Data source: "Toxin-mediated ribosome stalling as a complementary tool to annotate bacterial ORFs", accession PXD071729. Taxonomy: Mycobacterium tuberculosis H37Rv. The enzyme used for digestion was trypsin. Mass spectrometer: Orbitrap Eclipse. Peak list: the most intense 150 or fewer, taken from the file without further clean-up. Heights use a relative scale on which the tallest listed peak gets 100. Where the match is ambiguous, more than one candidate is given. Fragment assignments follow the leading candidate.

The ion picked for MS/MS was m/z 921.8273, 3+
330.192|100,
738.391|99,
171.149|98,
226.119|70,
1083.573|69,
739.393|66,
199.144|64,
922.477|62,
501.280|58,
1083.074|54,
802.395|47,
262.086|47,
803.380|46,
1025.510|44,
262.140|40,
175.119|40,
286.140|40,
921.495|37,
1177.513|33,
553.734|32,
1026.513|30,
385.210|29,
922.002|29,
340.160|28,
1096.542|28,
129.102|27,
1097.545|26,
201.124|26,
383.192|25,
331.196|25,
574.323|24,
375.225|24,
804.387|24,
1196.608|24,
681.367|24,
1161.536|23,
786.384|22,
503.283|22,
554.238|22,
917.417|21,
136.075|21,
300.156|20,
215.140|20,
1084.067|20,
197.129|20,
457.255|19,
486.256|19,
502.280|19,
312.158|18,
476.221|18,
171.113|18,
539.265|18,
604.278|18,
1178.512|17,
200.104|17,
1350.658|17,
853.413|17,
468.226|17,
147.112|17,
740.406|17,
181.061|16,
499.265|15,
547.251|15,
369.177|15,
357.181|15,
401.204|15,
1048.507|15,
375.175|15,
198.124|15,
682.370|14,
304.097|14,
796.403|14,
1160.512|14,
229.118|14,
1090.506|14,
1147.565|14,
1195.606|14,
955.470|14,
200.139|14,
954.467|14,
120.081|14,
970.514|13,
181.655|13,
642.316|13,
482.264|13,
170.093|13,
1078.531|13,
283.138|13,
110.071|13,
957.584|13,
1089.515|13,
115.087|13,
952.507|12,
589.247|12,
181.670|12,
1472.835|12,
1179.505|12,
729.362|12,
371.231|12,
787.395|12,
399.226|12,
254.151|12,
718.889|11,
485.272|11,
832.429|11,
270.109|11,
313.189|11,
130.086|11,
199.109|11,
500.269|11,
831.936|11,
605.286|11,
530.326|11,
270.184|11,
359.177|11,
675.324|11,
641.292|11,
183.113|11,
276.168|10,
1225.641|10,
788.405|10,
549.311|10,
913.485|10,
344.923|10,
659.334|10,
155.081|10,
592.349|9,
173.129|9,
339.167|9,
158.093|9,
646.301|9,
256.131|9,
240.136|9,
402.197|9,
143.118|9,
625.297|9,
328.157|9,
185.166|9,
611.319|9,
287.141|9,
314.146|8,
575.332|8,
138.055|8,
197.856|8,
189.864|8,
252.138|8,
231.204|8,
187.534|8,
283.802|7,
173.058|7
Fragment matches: 147.112 is y1 | 262.140 is y2 | 375.225 is y3 | 503.283 is y4 | 574.323 is y5 | 913.485 is y16++ | 970.514 is y17++ | 1083.074 is y19++ | 199.144 is b2 | 270.184 is b3 | 385.210 is b4 | 129.102 is y1-H2O | 130.086 is y1-NH3 | 485.272 is y4-H2O | 486.256 is y4-NH3 | 399.226 is y7-H2O++ | 171.149 is a2 | 575.332 is y5 13C | 1083.573 is y19++ 13C | 1084.067 is y19++ 13C2
ID: VVADLTPQNQALLNARDELQAQIDK (confidence 90%)
Modifications: none
Chemical formula: C118H199N35O41
Calculated mass: 2762.4563 Da
Error: +1.4 ppm
Share of listed intensity explained: 19%
Order not shown by the fragments: L5-T6, P7-Q8, Q10-Q20
Apparently also in the isolation window: NM[Oxidation]ITGAAQMDGAILVVAATDGPM[Oxidation]PQTR (3+), giving 175.119 is y1 | 262.086 is b2 | 276.168 is y2 | 476.221 is b4 | 501.280 is y4 | 604.278 is b6 | 802.395 is y7 | 803.380 is b8 | 917.417 is y8